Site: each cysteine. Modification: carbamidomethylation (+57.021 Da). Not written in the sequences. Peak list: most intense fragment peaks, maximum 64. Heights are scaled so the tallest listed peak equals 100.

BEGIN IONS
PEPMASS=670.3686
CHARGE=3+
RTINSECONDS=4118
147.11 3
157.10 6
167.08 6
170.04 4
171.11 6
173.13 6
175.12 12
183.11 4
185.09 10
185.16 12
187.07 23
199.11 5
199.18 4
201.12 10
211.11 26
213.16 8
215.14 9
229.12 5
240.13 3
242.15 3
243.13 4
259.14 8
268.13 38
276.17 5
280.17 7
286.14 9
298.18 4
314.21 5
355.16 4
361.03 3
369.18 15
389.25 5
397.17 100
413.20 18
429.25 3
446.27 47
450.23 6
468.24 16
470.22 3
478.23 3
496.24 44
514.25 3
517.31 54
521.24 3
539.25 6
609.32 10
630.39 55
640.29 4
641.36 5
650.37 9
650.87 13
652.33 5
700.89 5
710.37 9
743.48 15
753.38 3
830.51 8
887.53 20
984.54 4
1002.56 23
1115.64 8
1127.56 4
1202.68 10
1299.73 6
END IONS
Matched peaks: PS-CO internal 157.10, PS-H2O internal 167.08, GI internal 171.11, SL-CO internal 173.13, y1+ 175.12, a2+ 183.11, PS internal 185.09, VI-CO internal 185.16, GE internal 187.07, TP internal 199.11, SL internal 201.12, b2+ 211.11, VI internal 213.16, IT internal 215.14, EV internal 229.12, a3+ 240.13, LAG internal 242.15, y2-NH3+ 259.14, b3+ 268.13, y2+ 276.17, PSL-H2O internal 280.17, GEV internal 286.14, PSL internal 298.18, VIT internal 314.21, a4+ 369.18, y3+ 389.25, b4+ 397.17, PSLD internal 413.20, y4-NH3+ 429.25, y4+ 446.27, a5+ 468.24, PSLDG internal 470.22, b5-H2O+ 478.23, b5+ 496.24, y5+ 517.31, b6+ 609.32, y6+ 630.39, y13-H2O++ 641.36, y13++ 650.37, y13++ M+1 650.87, y14++ 700.89, b7+ 710.37, y7+ 743.48, y8+ 830.51, y9+ 887.53, y10-H2O+ 984.54, y10+ 1002.56, y11+ 1115.64, y12+ 1202.68, y13+ 1299.73
Call: IN(-nh3)GEVITPSLDGSILAGITR - moderate
Neutral mass: 2008.084 Da

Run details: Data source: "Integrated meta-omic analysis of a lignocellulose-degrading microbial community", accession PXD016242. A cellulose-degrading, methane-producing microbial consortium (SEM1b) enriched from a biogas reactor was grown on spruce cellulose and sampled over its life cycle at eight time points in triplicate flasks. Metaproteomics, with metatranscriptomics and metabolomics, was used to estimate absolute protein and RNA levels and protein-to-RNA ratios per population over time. The enzyme used for digestion was trypsin. Recorded with HCD fragmentation (instrument: Q Exactive).